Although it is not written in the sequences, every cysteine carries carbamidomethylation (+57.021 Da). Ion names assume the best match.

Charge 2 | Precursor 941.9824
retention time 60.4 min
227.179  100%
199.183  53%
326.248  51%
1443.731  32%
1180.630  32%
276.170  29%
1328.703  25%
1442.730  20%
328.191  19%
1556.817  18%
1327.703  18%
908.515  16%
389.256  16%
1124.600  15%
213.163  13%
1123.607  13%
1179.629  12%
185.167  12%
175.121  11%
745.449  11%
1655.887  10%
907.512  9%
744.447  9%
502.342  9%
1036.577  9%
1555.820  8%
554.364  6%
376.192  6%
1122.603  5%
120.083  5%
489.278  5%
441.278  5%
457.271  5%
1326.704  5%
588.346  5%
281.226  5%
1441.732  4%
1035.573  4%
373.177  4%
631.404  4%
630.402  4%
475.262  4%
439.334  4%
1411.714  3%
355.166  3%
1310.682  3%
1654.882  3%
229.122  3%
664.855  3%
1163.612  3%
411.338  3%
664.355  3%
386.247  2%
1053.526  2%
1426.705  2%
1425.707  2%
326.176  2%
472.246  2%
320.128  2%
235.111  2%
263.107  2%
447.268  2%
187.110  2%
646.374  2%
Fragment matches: 187.110 a2, 355.166 b4-H2O, 373.177 b4, 472.246 b5, 1053.526 y9, 1411.714 y13
Best hit: DVTGVTSVATYVEDIEGK
How sure: 60%
Measured neutral mass: 1881.950 Da

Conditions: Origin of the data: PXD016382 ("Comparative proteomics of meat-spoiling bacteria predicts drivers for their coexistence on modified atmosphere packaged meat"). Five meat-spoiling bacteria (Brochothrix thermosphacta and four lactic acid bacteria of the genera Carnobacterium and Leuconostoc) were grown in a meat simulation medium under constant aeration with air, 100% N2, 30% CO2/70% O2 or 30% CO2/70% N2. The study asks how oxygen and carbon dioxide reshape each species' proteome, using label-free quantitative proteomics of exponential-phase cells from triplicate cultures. The proteins had been digested by trypsin. MS instrument: Q Exactive HF-X | fragmentation: HCD.